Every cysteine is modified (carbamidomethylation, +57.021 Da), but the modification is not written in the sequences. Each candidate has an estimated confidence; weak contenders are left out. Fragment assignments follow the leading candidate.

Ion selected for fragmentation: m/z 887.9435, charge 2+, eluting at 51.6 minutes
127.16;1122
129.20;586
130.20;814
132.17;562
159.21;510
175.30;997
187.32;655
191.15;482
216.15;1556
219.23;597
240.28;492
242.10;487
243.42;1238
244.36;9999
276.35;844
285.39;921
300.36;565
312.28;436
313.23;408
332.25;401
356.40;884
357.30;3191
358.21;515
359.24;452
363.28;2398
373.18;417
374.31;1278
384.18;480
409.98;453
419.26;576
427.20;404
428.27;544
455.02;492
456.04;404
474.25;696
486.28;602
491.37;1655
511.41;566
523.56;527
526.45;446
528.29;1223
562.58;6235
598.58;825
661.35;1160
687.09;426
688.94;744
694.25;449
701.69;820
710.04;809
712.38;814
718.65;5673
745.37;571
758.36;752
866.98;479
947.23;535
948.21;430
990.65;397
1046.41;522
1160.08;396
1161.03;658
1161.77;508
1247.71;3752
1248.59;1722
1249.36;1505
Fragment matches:
159.21	Imm-W
175.30	y1
216.15	a2
244.36	b2
276.35	y2
357.30	b3
358.21	b3 13C
363.28	y3
491.37	y4
511.41	b4-NH3
528.29	b4
562.58	y5
598.58	b5-NH3 or b11-H2O++
661.35	y6
710.04	y13++
712.38	b6-NH3
718.65	y7
1247.71	y12
1248.59	y12 13C
Candidate: GWLK[Carbamyl]SNVNDGVAQSTR
How sure: 0.90
PTMs: carbamylation on K4 | Calculated mass: 1773.8758 Da | Precursor error: -1.9 ppm | Bonds covered: 10 of 15 | Taxon: Mus musculus | Order not shown by the fragments: G1-W2, S5-D9

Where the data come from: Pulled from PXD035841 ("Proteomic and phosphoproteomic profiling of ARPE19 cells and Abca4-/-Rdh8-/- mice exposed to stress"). Species in the dataset: Homo sapiens and Mus musculus. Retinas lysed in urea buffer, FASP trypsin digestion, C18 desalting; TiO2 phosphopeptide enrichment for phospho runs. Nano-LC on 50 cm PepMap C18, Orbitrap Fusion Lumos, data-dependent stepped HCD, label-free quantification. Experimental condition: genotype: Abca4-/-Rdh8-/- double knockout; material: retina. Cleavage enzyme: trypsin. Instrument = Orbitrap Fusion Lumos; fragmentation = HCD. The fragment scans are low resolution (about ±0.5 m/z).